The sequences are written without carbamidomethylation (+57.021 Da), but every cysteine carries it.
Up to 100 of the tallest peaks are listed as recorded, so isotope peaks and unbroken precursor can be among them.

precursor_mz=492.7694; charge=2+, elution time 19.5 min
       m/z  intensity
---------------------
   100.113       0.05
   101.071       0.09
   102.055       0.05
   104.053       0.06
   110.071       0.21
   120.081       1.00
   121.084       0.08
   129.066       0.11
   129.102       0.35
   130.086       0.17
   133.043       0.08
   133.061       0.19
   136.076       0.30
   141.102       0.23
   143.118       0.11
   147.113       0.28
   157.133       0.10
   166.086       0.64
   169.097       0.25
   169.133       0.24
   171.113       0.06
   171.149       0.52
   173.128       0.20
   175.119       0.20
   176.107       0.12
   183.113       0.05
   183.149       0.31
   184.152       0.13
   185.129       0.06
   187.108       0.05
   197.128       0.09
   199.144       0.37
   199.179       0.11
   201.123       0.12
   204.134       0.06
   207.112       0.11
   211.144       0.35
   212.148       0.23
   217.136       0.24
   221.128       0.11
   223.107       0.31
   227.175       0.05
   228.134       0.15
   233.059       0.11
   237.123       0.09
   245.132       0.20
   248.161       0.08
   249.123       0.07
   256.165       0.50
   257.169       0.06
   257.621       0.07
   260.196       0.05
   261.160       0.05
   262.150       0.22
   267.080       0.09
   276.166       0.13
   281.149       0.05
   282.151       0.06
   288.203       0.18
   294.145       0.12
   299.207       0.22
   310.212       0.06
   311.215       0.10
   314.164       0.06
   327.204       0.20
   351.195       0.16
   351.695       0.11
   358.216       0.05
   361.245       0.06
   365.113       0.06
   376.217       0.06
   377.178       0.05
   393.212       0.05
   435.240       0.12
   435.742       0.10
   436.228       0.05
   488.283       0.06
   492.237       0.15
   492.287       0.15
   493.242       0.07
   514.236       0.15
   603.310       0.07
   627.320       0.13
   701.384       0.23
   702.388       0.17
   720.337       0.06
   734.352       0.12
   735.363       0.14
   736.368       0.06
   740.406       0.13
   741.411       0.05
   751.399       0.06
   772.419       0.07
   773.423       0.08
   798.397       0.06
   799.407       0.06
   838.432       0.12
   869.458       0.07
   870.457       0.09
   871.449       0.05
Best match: LMLLHDSR
Chance of being right: 0.90
Molecular formula: C42H73N13O12S | Calculated monoisotopic mass: 983.5222 Da | Error: +2.0 ppm | Precursor neutral mass: 983.524 Da | Residues whose order the peaks leave open: none
Marked peaks:
104.053,Imm-M
110.071,Imm-H
175.119,y1
217.136,a2
245.132,b2
257.621,y4^2
262.150,y2
314.164,y5^2
358.216,b3
377.178,y3
436.228,y7^2
514.236,y4
627.320,y5
740.406,y6
741.411,y6 isotope
871.449,y7

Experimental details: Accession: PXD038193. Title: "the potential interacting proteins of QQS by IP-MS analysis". The sample was prepared from Arabidopsis thaliana. Conditions of this sample: material: anthers; time: flower stage 12-15; genotype: QQS overexpression (35S:QQS-Flag); extract: anti-FLAG immunoprecipitation. Proteins were proteolysed with trypsin. Peptides were fragmented with HCD and the spectra were recorded on LTQ.